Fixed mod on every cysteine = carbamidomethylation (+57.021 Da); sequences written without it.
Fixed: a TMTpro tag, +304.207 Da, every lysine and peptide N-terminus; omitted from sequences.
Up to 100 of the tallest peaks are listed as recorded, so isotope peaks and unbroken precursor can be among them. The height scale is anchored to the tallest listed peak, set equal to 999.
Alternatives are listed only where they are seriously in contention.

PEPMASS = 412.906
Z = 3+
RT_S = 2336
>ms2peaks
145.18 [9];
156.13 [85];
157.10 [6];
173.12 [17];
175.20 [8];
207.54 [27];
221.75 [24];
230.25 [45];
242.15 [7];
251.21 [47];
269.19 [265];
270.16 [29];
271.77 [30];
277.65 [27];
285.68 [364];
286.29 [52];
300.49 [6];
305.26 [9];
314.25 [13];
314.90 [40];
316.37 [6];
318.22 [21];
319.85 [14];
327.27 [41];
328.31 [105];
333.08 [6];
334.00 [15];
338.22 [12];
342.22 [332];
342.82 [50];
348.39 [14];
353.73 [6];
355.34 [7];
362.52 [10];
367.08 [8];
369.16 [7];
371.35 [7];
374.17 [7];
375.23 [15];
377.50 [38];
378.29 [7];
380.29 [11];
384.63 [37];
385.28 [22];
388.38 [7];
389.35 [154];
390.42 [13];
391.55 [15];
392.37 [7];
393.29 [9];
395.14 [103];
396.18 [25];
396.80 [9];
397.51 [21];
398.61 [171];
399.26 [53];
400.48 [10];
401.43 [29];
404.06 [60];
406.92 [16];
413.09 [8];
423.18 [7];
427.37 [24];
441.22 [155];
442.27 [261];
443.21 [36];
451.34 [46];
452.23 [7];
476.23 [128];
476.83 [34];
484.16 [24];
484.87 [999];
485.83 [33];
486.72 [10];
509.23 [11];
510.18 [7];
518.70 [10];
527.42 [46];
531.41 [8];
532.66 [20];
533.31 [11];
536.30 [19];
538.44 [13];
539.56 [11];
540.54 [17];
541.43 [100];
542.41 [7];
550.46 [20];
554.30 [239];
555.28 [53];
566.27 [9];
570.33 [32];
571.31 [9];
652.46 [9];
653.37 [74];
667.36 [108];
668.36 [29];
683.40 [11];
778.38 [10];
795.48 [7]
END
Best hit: HQLLGDLH
Est. probability: 99%
Alternatives: none
Mods: only the fixed ones
Chemical formula: C49[13C]7H90N14[15N]2O15
Intensity explained: 68%
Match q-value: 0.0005
Organism: Homo sapiens
Termini: one end was not made by the enzyme
Residues the ladder does not order: none
Peak identities: 156.13 y1 | 269.19 y2 | 441.22 y4 | 554.30 y5 | 277.65 y5²⁺ | 667.36 y6 | 442.27 b1 | 570.33 b2 | 285.68 b2²⁺ | 342.22 b3²⁺ | 427.37 b5²⁺ | 484.87 b6²⁺ | 541.43 b7²⁺ | 389.35 y7-H2O²⁺ | 398.61 b4²⁺ or y7²⁺ | 476.23 b6-NH3²⁺ or b6-H2O²⁺ | 443.21 b1 iso1 | 555.28 y5 iso1 | 571.31 b2 iso1 | 668.36 y6 iso1

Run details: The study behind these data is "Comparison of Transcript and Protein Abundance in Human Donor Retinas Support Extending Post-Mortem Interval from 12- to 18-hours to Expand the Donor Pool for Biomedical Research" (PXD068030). Sample source (organism): Homo sapiens. Conditions of this sample: material: retina (macular punch inferior to fovea); mixed in multiplex: post-mortem interval 12 h and 18 h, 7 donors; fraction: high pH fraction 22% acetonitrile. Digestion was done with trypsin. The instrument in this experiment was Orbitrap Eclipse; ions were fragmented by CID. Low-resolution MS/MS; allow 0.5 m/z on fragment masses.